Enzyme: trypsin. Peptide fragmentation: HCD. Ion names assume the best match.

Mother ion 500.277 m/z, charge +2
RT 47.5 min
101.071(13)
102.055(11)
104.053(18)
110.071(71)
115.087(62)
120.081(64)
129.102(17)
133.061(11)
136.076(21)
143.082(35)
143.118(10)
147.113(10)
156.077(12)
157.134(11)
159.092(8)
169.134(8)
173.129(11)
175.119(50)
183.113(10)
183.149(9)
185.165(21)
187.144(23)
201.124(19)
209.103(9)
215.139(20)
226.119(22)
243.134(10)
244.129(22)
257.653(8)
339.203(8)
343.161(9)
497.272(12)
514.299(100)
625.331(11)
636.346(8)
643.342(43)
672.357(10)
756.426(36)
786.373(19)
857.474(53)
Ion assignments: 514.30: y4, 115.09: a1, 857.47: y7, 175.12: y1, 643.34: y5, 756.43: y6, 143.08: b1, 187.14: TL-CO internal, 226.12: b2-H2O, 244.13: b2, 215.14: TL internal, 497.27: y4-NH3, 625.33: y5-H2O, 102.06: Imm-E, 243.13: LE internal, 257.65: y4++, 339.20: b3-H2O
Peptide call: [Carbamyl]-VTLEPLER
Confidence: 85%
Competing matches: other (15%)
Chemical formula: C43H74N12O15; Bond coverage: 5 of 7; Order not shown by the fragments: P5-E7